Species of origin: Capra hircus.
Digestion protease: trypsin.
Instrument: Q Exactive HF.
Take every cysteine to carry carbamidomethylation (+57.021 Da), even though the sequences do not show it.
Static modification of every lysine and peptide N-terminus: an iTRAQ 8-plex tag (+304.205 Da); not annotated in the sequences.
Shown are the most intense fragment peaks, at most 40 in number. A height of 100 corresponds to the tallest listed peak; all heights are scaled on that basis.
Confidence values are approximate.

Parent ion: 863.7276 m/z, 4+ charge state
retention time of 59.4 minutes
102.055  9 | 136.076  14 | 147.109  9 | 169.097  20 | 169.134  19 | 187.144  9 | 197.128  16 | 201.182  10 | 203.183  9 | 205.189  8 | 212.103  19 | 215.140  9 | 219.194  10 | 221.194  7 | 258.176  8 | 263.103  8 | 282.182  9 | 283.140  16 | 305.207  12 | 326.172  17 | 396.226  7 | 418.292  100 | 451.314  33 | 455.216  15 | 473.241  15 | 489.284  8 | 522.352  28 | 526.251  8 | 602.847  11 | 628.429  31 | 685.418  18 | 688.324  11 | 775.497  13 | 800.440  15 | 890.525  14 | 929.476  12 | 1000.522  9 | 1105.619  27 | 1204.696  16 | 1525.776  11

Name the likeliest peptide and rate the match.
LPIFDSQVITINPALPVEEAAEDYAK
Reliability: 0.99
Could also be: n/a

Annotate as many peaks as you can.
{"451.314": "y1+", "522.352": "y2+", "685.418": "y3+", "800.440": "y4+", "929.476": "y5+", "1000.522": "y6+", "1525.776": "y11+", "418.292": "b1+", "628.429": "b3+", "775.497": "b4+", "890.525": "b5+", "1105.619": "b7+", "1204.696": "b8+", "169.097": "int. PA", "169.134": "int. PV-CO", "187.144": "int. IT-CO", "197.128": "int. PV", "212.103": "int. NP", "215.140": "int. IT", "263.103": "int. FD", "282.182": "int. PAL", "283.140": "int. NPA", "326.172": "int. PVE", "473.241": "int. PIFD", "526.251": "int. PVEEA", "688.324": "int. PIFDSQ", "102.055": "immonium E", "136.076": "immonium Y"}

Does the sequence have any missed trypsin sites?
Zero missed sites.

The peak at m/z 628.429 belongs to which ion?
At m/z 628.429 the ion is b3+, which denotes the first 3 residues (LPI), charge 1+.

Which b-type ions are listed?
b1, b3, b4, b5, b7 and b8.

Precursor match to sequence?
Since the calculated m/z is 863.7260, the error works out to +1.9 ppm.